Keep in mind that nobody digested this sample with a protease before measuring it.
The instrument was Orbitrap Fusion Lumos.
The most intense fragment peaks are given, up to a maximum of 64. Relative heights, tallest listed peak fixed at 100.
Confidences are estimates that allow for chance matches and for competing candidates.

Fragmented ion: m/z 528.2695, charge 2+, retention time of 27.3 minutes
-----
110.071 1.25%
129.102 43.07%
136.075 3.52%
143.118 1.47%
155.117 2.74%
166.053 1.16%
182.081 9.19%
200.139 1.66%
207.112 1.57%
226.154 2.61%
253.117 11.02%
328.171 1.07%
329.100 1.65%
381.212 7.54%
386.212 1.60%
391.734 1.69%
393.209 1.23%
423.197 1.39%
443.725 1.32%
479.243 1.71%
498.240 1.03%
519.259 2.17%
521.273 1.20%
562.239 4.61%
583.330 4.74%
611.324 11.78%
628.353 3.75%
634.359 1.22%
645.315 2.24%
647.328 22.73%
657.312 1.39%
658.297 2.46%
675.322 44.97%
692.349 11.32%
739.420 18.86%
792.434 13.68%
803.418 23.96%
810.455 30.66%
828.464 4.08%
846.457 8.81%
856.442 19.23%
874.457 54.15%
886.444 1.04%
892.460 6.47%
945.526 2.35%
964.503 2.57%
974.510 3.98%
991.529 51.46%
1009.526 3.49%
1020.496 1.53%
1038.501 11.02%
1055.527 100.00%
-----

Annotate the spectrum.
182.081 [y(1) +Y] | 253.117 [y(2) +A] | 381.212 [y(3) +K] | 328.171 [b(3) +NGR] | 562.239 [b(5) +M(+15.99)S] | 675.322 [b(6) +I] | 803.418 [b(7) +K] | 874.457 [b(8) +A] | 498.240 [b(5)-CH4SO] | 611.324 [b(6)-CH4SO] | 657.312 [b(6)-H2O] | 658.297 [b(6)-NH3] | 739.420 [b(7)-CH4SO] | 393.209 [b(7)-H2O^2+] | 810.455 [b(8)-CH4SO] | 856.442 [b(8)-H2O] | 647.328 [a(6)] | 846.457 [a(8)] | 519.259 [prec-H2O^2+] | 1055.527 [prec] | 136.075 [immonium Y]

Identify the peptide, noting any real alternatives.
NGRM(+15.99)SIKAY (confidence 99%)

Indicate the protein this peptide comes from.
Eukaryotic translation initiation factor 3 subunit F (EIF3F, O00303, Homo sapiens), residues 208 to 216.

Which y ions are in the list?
y1, y2 and y3.

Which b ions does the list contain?
b3, b5, b6, b7 and b8.